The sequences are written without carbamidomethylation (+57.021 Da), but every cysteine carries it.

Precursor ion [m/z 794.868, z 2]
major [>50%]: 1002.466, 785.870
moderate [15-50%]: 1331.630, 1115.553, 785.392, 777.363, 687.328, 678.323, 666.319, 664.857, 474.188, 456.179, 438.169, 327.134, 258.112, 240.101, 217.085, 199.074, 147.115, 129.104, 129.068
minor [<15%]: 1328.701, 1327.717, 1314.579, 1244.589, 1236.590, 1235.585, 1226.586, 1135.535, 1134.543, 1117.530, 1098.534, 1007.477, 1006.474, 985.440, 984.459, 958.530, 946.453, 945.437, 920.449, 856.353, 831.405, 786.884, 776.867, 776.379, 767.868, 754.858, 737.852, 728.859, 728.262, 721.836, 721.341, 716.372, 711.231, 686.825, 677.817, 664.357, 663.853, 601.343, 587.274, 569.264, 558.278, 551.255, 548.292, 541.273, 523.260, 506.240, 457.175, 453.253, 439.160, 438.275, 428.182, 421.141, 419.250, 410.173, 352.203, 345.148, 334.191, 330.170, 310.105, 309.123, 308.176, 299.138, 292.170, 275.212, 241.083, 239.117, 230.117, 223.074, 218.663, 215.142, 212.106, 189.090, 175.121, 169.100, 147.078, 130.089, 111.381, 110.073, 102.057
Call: EQSEIGNDDYYKK - 90%
Mods: none
Chemical formula: C68H101N17O27
Calculated mass: 1587.7053 Da
Explained intensity: 59%
Observed mass: 1587.721 Da
Stretches of unproven order: E1-Q2
Matched peaks: 147.115 y1+; 275.212 y2+; 438.275 y3+; 601.343 y4+; 716.372 y5+; 831.405 y6+; 945.437 y7+; 1002.466 y8+; 1115.553 y9+; 558.278 y9++; 1244.589 y10+; 1331.630 y11+; 666.319 y11++; 258.112 b2+; 345.148 b3+; 474.188 b4+; 587.274 b5+; 129.104 y1-H2O+; 130.089 y1-NH3+; 984.459 y8-H2O+; 985.440 y8-NH3+; 1098.534 y9-NH3+; 1226.586 y10-H2O+; 721.341 y12-H2O++; 721.836 y12-NH3++; 240.101 b2-H2O+; 241.083 b2-NH3+; 327.134 b3-H2O+; 456.179 b4-H2O+; 569.264 b5-H2O+; 102.057 a1+; 230.117 a2+; 785.870 prec-H2O++; 189.090 internal-SE-CO; 199.074 internal-SE-H2O; 217.085 internal-SE; 292.170 internal-YK; 330.170 internal-SEI
Another precursor seems to contribute: LTHTQSNQEEMLR, 2+, precursor 793.90. Ions: 175.121 y1+; 215.142 b2+; 352.203 b3+; 419.250 y3+; 453.253 b4+; 548.292 y4+; 1006.474 y8+; 1134.543 y9+; 1235.585 y10+

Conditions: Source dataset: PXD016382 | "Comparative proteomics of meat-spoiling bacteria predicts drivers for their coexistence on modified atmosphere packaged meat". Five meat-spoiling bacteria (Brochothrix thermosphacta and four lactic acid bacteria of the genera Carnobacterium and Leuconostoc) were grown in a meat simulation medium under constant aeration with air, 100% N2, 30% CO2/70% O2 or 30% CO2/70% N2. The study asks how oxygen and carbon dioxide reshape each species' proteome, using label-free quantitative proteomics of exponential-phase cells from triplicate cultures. Sample conditions: material: bacterial cells; medium: meat simulation medium; time: exponential growth phase. Digestion enzyme: trypsin. How were the spectra acquired? On Q Exactive HF-X, using HCD.